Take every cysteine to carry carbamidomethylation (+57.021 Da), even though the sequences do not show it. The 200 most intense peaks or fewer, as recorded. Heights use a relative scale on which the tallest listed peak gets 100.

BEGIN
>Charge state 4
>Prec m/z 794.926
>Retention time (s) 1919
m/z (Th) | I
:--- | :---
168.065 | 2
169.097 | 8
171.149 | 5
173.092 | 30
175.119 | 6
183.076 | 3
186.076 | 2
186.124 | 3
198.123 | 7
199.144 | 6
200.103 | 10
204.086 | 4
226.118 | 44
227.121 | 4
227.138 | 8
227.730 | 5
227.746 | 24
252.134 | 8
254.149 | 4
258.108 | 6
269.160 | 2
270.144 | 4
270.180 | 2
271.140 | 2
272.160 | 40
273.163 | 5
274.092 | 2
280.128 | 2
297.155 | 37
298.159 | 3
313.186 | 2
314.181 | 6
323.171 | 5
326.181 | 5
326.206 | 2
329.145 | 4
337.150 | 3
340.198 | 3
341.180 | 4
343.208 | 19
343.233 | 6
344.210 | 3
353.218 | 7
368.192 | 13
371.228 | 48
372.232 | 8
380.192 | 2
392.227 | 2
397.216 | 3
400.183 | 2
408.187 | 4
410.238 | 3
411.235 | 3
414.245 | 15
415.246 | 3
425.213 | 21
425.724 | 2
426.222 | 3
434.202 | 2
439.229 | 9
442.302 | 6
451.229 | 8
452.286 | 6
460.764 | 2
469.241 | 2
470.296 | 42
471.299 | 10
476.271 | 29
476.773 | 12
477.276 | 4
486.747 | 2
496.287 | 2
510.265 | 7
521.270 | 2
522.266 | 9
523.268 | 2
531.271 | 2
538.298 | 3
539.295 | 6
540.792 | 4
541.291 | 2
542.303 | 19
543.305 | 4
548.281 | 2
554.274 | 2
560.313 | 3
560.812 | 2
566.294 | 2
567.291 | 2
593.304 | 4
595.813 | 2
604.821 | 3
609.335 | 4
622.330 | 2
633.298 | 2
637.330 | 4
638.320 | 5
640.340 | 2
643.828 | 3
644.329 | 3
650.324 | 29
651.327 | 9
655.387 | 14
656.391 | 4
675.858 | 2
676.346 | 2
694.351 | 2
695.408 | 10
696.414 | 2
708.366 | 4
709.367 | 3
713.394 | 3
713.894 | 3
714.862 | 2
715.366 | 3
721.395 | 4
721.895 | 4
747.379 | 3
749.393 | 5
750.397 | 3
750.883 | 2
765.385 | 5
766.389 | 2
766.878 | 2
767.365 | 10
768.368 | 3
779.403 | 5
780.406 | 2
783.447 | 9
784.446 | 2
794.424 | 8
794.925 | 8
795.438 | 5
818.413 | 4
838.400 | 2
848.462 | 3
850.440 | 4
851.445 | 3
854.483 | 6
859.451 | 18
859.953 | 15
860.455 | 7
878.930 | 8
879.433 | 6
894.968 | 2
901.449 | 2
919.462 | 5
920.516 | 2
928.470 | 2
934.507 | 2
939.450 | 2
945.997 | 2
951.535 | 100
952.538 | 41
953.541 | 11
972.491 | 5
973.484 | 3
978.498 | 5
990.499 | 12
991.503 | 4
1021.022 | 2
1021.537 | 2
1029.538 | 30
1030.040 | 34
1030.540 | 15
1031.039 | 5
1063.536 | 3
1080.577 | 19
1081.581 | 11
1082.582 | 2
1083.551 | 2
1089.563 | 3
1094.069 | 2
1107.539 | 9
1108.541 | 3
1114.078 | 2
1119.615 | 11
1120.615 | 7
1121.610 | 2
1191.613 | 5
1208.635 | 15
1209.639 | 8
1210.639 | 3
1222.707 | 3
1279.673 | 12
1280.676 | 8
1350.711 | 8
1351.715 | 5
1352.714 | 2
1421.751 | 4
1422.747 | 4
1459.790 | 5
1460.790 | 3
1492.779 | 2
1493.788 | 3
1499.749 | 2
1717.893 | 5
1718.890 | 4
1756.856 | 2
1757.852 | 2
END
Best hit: TAVVVPQPQAQPATAPQAAAAQEPAQIQAPAR
Chance of being right: 0.99
Lower-ranked matches: none in contention
Modified residues: none
Elemental formula: C138H226N42O44
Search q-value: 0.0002
Neutral mass: 3175.675 Da
Order not shown by the fragments: T1-A2, P6-Q7, P8-Q9, A10-Q11, P12-T14, P16-Q17, P30-A31
Peak identities:
175.119 y(1)
343.208 y(3)
414.245 y(4)
542.303 y(5)
655.387 y(6)
783.447 y(7)
392.227 y(7)²⁺
854.483 y(8)
951.535 y(9)
476.271 y(9)²⁺
1080.577 y(10)
540.792 y(10)²⁺
1208.635 y(11)
604.821 y(11)²⁺
1279.673 y(12)
640.340 y(12)²⁺
1350.711 y(13)
675.858 y(13)²⁺
1421.751 y(14)
1492.779 y(15)
1717.893 y(17)
859.451 y(17)²⁺
894.968 y(18)²⁺
1029.538 y(21)²⁺
173.092 b(2)
272.160 b(3)
371.228 b(4)
470.296 b(5)
695.408 b(7)
920.516 b(9)
1119.615 b(11)
1459.790 b(15)
326.181 y(3)-NH3
397.216 y(4)-NH3
934.507 y(9)-NH3
1191.613 y(11)-NH3
595.813 y(11)-H2O²⁺
850.440 y(17)-H2O²⁺
972.491 y(20)-NH3²⁺
1021.022 y(21)-NH3²⁺
1493.788 y(30)-H2O²⁺
254.149 b(3)-H2O
353.218 b(4)-H2O
452.286 b(5)-H2O
343.233 a(4)
442.302 a(5)
794.925 precursor⁴⁺
169.097 internal PA
171.149 internal VV-CO
198.123 internal PQ-CO
199.144 internal VV
200.103 internal QA
226.118 internal PQ
252.134 internal PAT-H2O
258.108 internal QE
270.144 internal PAT
270.180 internal AVV
271.140 internal QAA
297.155 internal PQA
313.186 internal AQI
323.171 internal PQP
329.145 internal AQE
341.180 internal PATA
368.192 internal AQPA
400.183 internal AAQE
410.238 internal PAQI
425.213 internal QPQA
439.229 internal PQAAA
451.229 internal PQPQ
510.265 internal PQAAAA
522.266 internal PQPQA
538.298 internal PAQIQ
566.294 internal PATAPQ
593.304 internal PQAQPA
609.335 internal PAQIQA
650.324 internal PQPQAQ
227.121 internal PQ iso1
273.163 b(3) iso1
298.159 internal PQA iso1
344.210 y(3) iso1
372.232 b(4) iso1
415.246 y(4) iso1
471.299 b(5) iso1
476.773 y(9)²⁺ iso1
477.276 y(9)²⁺ iso2
523.268 internal PQPQA iso1
541.291 y(10)²⁺ iso1
543.305 y(5) iso1
651.327 internal PQPQAQ iso1
656.391 y(6) iso1
696.414 b(7) iso1
784.446 y(7) iso1
859.953 y(17)²⁺ iso1
860.455 y(17)²⁺ iso2
952.538 y(9) iso1
953.541 y(9) iso2
1030.040 y(21)²⁺ iso1
1030.540 y(21)²⁺ iso2
1031.039 y(21)²⁺ iso3
1081.581 y(10) iso1
1082.582 y(10) iso2
1120.615 b(11) iso1
1121.610 b(11) iso2
1209.639 y(11) iso1
1210.639 y(11) iso2
1280.676 y(12) iso1
1351.715 y(13) iso1
1352.714 y(13) iso2
1422.747 y(14) iso1
1460.790 b(15) iso1
1718.890 y(17) iso1

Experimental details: Protease used: trypsin. MS2 fragmentation method: HCD.